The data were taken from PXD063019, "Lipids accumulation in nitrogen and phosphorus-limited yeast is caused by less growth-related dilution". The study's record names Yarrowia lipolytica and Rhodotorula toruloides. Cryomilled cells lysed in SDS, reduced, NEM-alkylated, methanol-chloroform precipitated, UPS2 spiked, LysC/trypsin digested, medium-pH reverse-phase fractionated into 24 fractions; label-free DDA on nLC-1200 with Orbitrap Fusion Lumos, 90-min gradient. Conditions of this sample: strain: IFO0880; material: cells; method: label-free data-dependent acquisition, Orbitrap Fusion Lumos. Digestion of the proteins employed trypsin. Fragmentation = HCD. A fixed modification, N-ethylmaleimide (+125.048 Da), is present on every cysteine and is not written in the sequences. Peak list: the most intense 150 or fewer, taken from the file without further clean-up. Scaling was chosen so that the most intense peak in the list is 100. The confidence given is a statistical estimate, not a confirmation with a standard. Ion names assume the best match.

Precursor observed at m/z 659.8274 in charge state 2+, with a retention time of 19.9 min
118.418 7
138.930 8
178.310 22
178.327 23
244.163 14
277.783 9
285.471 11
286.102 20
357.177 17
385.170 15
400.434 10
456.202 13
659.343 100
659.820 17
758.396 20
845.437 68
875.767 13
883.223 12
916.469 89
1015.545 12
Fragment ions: 244.163 [y2], 758.396 [y8], 845.437 [y9], 916.469 [y10], 1015.545 [y11], 286.102 [b3-H2O], 385.170 [b4-H2O], 456.202 [b5-H2O]
Assignment: ESSVASSTAGPTPK
Est. probability: 90%
Mods: none | Molecular formula: C54H91N15O23 | Theoretical neutral mass: 1317.6412 Da | Explained intensity: 50% | Bond coverage: 5 of 13 | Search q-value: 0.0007 | Stretches of unproven order: E1-S3, S7-T12, P13-K14